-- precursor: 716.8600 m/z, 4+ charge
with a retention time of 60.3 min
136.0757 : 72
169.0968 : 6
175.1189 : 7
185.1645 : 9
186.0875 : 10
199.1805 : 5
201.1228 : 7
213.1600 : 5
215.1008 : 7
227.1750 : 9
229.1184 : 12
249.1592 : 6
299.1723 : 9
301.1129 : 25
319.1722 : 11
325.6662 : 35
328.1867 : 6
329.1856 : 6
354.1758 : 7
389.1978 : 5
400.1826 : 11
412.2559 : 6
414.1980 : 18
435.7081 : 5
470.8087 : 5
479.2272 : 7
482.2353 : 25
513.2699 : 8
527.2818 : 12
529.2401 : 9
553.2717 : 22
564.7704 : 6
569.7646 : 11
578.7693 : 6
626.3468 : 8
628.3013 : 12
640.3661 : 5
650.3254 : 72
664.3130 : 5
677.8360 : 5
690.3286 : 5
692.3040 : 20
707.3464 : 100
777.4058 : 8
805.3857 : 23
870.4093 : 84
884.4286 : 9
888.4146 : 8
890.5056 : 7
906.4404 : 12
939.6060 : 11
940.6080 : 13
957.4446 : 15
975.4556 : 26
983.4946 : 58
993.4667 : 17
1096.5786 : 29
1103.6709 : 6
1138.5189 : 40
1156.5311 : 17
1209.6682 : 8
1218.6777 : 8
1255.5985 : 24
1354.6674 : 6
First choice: DLYHYITSYVVDGEIIIYGPAYSGR (very low, 35%); else DLYHYITSYVVDGQIIIYGPAYSGR via the M+1 peak (very low, 30%); else DLYHYITSYVVDGQ(+0.98)IIIYGPAYSGR (very low, 25%)
Neutral mass: 2863.411 Da
Fragment assignments for the leading candidate: [(136.0757, "Y immonium"), (169.0968, "PA internal"), (175.1189, "y1"), (199.1805, "II-CO internal"), (201.1228, "a2"), (215.1008, "VD internal"), (227.1750, "II internal"), (229.1184, "b2"), (319.1722, "y3"), (325.6662, "y6++"), (354.1758, "y7++"), (435.7081, "y8++"), (482.2353, "y4"), (529.2401, "b4"), (553.2717, "y5"), (569.7646, "b9-H2O++"), (578.7693, "b9++"), (628.3013, "b10++"), (650.3254, "y6"), (664.3130, "a5"), (677.8360, "b11++"), (692.3040, "b5"), (707.3464, "y7"), (805.3857, "b6"), (870.4093, "y8"), (906.4404, "b7"), (975.4556, "b8-H2O"), (983.4946, "y9"), (993.4667, "b8"), (1096.5786, "y10"), (1138.5189, "b9-H2O"), (1156.5311, "b9"), (1209.6682, "y11"), (1255.5985, "b10"), (1354.6674, "b11")]

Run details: organism=Homo sapiens. Cleaved with trypsin. The fragments were produced by HCD.